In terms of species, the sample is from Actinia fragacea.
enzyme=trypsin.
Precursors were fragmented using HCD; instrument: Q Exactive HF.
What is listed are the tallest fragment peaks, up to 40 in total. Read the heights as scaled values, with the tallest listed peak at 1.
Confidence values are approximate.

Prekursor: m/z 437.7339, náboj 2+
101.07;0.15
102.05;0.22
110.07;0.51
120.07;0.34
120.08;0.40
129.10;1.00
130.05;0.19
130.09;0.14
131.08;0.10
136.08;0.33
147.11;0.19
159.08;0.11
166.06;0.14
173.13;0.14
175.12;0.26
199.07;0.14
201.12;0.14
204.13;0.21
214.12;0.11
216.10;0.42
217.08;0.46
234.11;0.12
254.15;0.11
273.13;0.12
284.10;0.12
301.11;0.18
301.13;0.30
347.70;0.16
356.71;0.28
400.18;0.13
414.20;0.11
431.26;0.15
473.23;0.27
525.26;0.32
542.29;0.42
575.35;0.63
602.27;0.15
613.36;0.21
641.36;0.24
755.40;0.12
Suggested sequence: KLDGQVNT
Confidence: about even, 55%
Precursor neutral mass: 873.453 Da
Interpreted peaks:
101.07,Q immonium
102.05,y1-18
120.07,y1
216.10,y2-18
217.08,y2-17
234.11,y2
301.11,internal DGQ
400.18,internal DGQV
414.20,internal LDGQ
525.26,b5-17
542.29,b5
613.36,a6
641.36,b6
755.40,b7